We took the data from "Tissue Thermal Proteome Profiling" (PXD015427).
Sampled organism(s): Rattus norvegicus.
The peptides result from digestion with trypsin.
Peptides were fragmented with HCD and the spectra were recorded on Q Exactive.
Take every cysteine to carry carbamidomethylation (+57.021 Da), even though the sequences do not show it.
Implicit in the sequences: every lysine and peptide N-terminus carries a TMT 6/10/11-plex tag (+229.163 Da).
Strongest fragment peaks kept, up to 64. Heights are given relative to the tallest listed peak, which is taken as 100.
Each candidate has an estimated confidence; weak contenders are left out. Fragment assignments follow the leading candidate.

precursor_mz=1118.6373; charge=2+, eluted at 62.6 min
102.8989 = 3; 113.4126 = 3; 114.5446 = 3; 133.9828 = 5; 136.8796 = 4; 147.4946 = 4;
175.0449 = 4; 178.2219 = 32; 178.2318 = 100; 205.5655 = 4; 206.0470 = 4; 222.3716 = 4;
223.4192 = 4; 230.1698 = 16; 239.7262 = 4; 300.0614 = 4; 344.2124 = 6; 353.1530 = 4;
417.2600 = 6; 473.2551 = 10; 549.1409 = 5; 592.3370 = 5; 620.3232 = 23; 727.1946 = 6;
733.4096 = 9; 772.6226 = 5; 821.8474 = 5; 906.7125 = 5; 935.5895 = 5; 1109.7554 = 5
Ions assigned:
- b1+ +N, 344.2124
- b2+ +E, 473.2551
- b3+ +F, 620.3232
- b4+ +I, 733.4096
- a3+, 592.3370
- whole tag, 230.1698
Putative peptide: NEFIPTNFEILALEK (confidence 0.90)
Modifications: only the fixed ones | Chemical formula: C99[13C]8H168N20[15N]2O29 | Bond coverage: 4 of 14 | Source protein: Insulin-degrading enzyme (Ide, P35559) | Residues: 528-542 | Organism: Rattus norvegicus | Precursor neutral mass: 2235.260 Da | Order not fixed by the main ion series: P5-K15